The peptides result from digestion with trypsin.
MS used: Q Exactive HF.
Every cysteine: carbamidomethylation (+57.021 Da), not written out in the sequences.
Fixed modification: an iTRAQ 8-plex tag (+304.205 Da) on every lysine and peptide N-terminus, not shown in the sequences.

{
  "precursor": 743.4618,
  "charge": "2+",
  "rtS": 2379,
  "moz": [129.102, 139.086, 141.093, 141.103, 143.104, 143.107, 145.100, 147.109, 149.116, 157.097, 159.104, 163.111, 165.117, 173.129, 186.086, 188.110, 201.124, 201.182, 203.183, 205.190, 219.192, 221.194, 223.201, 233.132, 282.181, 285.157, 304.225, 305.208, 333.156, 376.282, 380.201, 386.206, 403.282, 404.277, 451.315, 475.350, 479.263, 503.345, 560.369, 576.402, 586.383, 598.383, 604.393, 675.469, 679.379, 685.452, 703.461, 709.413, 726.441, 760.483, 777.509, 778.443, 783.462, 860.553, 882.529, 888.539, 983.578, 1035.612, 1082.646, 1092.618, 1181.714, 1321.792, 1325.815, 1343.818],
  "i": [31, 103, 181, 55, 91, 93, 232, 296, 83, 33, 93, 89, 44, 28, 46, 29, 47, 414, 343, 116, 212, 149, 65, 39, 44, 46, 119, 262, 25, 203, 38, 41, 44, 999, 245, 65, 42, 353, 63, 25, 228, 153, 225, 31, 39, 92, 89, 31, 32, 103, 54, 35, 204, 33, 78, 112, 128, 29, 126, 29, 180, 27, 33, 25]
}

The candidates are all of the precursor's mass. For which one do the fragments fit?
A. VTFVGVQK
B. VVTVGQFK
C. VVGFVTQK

Pick B, VVTVGQFK. How many b and y ions match? 4 for A, 14 for B and 7 for C.

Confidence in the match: very strong, 99%
Identified fragments: internal VG-CO 129.102 | internal VG 157.097 | internal VT-CO 173.129 | internal GQ 186.086 | internal VT 201.124 | tag ion 305.208 | internal GQF 333.156 | a1 376.282 | b1 404.277 | y1 451.315 | a2 475.350 | b2 503.345 | a3 576.402 | b3-H2O 586.383 | y2 598.383 | b3 604.393 | a4 675.469 | b4-H2O 685.452 | b4 703.461 | y3-NH3 709.413 | y3 726.441 | b5 760.483 | y4 783.462 | y5 882.529 | b6 888.539 | y6 983.578 | b7 1035.612 | y7 1082.646